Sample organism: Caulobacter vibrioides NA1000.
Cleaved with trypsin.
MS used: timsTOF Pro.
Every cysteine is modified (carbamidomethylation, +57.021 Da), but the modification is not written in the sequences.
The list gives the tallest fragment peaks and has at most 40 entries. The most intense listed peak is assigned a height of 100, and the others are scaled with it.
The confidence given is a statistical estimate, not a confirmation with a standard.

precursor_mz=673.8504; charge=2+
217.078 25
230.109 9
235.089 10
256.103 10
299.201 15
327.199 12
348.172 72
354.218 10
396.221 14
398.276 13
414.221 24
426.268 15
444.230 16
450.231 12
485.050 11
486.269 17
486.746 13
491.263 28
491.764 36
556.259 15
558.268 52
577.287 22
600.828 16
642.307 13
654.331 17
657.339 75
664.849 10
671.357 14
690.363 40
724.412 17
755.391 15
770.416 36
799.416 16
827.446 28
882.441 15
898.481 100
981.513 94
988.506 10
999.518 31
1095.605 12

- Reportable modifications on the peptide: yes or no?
  Modifications to report: none.

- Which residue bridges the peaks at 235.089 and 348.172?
  Peak-to-peak difference 113.083; matches leucine or isoleucine (L/I), residue mass 113.084.

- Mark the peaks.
  217.078 y2-H2O, 235.089 y2, 299.201 a3, 327.199 b3, 348.172 y3, 398.276 a4, 426.268 b4, 577.287 y6, 657.339 b6, 664.849 p-H2O++, 690.363 y7, 770.416 b7, 827.446 b8, 898.481 b9, 981.513 b10-H2O, 999.518 b10, 1095.605 b11-NH3

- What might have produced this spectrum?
  VLNVCALGATLSE (99%)

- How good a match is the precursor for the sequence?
  The calculated m/z equals 673.8529; accordingly, the error equals -3.6 ppm.

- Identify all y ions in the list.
  y2, y3, y6 and y7.

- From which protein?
  Phosphoribosylamine--glycine ligase (purD, Q9ABD2), residues 384 to 396.